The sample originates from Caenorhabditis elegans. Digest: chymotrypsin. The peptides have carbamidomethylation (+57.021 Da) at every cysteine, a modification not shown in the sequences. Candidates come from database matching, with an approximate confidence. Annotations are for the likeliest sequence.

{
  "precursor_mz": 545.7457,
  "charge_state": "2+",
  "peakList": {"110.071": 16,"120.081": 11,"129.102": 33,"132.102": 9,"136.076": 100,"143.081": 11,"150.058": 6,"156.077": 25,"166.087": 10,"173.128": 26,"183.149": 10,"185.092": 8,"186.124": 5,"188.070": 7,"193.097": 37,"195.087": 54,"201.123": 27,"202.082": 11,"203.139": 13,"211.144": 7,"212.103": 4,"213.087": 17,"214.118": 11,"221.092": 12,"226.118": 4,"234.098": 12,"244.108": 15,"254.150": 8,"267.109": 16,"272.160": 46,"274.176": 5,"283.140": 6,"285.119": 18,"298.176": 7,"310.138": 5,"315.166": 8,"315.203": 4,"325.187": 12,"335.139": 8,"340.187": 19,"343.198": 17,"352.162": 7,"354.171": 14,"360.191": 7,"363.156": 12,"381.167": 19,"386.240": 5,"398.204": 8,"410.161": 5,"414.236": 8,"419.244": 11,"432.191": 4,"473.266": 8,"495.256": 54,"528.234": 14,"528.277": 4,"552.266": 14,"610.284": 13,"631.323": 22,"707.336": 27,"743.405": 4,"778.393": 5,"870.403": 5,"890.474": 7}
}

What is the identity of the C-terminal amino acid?
That is histidine (H).

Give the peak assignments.
immonium H (110.071), immonium Y (136.076), y1 (156.077), a2 (193.097), b2 (221.092), y2-H2O (267.109), y2 (285.119), internal PDP (310.138), internal PLE (340.187), y6^2 (354.171), y3 (398.204), y4 (495.256), internal PDPLE (552.266), y5 (610.284), y6 (707.336), y7 (870.403)

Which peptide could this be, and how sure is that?
#1 GYYPDPLEH | very high, 99%

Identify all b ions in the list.
b2.

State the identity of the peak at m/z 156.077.
m/z 156.077 is due to y1, that is, the last residue (H), charge 1+.

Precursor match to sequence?
Referenced to the computed m/z of 545.7456, the error is +0.1 ppm.